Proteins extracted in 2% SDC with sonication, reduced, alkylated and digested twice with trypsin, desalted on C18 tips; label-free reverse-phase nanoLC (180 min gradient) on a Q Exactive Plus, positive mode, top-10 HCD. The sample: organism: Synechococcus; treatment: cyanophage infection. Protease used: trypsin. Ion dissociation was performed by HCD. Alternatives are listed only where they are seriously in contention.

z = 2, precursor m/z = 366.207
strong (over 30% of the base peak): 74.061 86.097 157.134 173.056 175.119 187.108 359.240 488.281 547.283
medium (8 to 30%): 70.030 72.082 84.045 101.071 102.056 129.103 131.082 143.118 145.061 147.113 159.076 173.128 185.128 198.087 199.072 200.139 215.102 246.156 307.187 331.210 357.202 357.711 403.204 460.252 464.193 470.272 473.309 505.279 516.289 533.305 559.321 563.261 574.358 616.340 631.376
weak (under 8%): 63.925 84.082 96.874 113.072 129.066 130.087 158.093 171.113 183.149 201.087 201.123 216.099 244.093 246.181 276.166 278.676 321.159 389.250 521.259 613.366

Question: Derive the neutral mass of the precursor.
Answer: 730.399 Da, where the mass equals 2 times (m/z − 1.00728).

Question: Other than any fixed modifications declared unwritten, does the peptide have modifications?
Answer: No, nothing to report.

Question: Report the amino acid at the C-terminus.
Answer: R, arginine.

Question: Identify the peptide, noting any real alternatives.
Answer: ALSEGVR (85%); else something else (15%)

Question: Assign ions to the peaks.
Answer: 86.097 Imm-L/I | 547.283 y5 | 157.134 a2 | 175.119 y1 | 72.082 Imm-V | 185.128 b2 | 331.210 y3 | 357.202 precursor-H2O^2 | 84.045 Imm-E-H2O | 102.056 Imm-E | 460.252 y4 | 158.093 y1-NH3

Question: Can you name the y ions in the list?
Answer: y1, y3, y4 and y5.

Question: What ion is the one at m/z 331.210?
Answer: Assignment for m/z 331.210: y3, i.e. the last 3 residues (GVR), charge 1+.